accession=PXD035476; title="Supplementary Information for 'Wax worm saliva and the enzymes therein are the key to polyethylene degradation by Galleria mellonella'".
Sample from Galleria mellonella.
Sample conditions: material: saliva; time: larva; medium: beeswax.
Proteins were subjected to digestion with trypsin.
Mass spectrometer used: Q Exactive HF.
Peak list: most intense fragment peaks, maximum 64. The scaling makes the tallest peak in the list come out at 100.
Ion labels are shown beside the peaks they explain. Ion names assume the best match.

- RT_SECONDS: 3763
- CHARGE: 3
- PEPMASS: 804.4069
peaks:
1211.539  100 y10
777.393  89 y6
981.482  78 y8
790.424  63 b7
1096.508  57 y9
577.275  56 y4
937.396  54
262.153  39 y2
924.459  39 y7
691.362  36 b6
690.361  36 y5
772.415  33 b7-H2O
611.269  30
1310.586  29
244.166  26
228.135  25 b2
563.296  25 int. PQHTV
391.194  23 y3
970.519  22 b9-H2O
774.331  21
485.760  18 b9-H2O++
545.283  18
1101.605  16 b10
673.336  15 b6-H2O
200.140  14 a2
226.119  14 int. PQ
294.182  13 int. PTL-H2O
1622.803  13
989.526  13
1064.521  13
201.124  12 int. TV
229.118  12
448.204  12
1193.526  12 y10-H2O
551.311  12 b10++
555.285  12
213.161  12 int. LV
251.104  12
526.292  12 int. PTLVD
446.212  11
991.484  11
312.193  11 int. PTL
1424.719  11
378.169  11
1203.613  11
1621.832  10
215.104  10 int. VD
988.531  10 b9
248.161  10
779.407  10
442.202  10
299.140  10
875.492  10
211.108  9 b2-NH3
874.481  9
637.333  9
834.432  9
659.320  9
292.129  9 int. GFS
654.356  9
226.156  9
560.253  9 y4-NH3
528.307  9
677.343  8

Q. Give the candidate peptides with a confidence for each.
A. INPQHTVPTLVDDGFSLWESR (0.99)

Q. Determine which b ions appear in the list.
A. b2, b6, b7, b9 and b10.

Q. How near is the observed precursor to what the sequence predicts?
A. Calculation gives m/z 804.4045, hence an error of +3.0 ppm.